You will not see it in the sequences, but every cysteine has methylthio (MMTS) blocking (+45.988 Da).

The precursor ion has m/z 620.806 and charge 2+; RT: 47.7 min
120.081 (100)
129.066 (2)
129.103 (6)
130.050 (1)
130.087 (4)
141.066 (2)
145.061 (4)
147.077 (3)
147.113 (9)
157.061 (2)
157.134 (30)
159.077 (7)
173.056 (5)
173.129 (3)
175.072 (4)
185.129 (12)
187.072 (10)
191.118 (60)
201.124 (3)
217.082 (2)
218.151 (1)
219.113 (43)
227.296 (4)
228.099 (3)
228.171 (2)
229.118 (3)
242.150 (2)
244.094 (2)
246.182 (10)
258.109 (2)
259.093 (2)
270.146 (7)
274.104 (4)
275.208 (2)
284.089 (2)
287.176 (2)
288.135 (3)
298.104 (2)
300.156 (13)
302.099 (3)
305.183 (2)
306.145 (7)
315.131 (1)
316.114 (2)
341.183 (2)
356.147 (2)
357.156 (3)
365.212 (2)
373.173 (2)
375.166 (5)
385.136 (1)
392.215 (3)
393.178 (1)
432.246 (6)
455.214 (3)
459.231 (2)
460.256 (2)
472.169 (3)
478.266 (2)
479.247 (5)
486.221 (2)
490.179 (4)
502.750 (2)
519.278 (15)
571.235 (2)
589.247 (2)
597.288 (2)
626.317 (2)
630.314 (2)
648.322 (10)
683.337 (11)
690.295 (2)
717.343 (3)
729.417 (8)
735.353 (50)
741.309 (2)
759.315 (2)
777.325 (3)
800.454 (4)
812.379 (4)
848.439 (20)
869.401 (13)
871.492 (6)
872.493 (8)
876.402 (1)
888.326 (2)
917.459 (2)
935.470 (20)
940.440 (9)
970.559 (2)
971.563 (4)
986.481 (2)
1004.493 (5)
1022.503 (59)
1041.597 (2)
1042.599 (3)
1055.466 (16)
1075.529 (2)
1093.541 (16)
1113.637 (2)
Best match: FASSLSESGEVK
ID confidence: very high, 99%
Alternative assignments: n/a
PTMs: none
Chemical formula: C53H85N13O21
Calculated mass: 1239.5983 Da
Intensity explained: 68%
Neutral mass: 1239.597 Da
Order not shown by the fragments: G9-E10
Interpreted peaks:
| m/z | ion |
|---|---|
| 120.08 | immonium F |
| 191.12 | a2+ |
| 1022.50 | y10+ |
| 735.35 | y7+ |
| 219.11 | b2+ |
| 935.47 | y9+ |
| 848.44 | y8+ |
| 1093.54 | y11+ |
| 519.28 | y5+ |
| 648.32 | y6+ |
| 246.18 | y2+ |
| 187.07 | int GE |
| 147.11 | y1+ |
| 306.15 | b3+ |
| 159.08 | int AS |
| 432.25 | y4+ |
| 129.10 | y1-H2O+ |
| 1004.49 | y10-H2O+ |
| 375.17 | b4-H2O+ |
| 130.09 | y1-NH3+ |
| 175.07 | int SS |
| 274.10 | int ESG |
| 145.06 | int SG |
| 147.08 | int SS-CO |
| 288.14 | b3-H2O+ |
| 201.12 | int SL |
| 229.12 | int EV |
| 173.13 | int SL-CO |
| 717.34 | y7-H2O+ |
| 630.31 | y6-H2O+ |
| 228.17 | y2-H2O+ |
| 459.23 | y9-H2O++ |
| 917.46 | y9-H2O+ |
| 502.75 | y10-H2O++ |
| 157.06 | int SS-H2O |
| 373.17 | int SGEV |
| 141.07 | int AS-H2O |
| 1075.53 | y11-H2O+ |
| 217.08 | int SE |
| 393.18 | b4+ |

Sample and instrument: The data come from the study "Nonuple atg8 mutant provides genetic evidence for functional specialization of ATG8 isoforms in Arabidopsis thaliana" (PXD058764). Sample: Arabidopsis thaliana. Sample conditions: strain: Col-0; material: seedlings, 7-day-old; extract: streptavidin pull-down of biotinylated proteins, on-bead trypsin digest. Enzymatic digestion was performed using trypsin. The peptide ions were fragmented by HCD; the mass spectrometer was Orbitrap Exploris 480.